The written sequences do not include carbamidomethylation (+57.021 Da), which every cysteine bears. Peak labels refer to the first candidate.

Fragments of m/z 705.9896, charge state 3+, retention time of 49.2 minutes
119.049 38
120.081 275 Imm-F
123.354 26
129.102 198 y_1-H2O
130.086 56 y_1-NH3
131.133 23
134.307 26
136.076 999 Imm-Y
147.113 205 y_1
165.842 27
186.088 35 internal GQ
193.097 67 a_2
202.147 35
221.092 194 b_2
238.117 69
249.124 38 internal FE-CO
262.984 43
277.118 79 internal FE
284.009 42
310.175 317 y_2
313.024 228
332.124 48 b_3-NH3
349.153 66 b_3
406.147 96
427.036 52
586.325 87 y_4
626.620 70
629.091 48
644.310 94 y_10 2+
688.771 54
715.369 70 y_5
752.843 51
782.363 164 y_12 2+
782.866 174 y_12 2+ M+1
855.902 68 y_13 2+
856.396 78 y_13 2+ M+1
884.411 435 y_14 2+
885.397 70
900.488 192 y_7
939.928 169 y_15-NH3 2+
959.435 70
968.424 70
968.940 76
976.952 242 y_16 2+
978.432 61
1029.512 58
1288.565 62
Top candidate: YGQGFFEEEEGKEYIYK
Reliability: firm, 99%
Mods: none
Calculated monoisotopic mass: 2114.9473 Da
Measured neutral mass: 2114.947 Da

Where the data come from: Sample from Homo sapiens. Tandem mass spectra were obtained by HCD.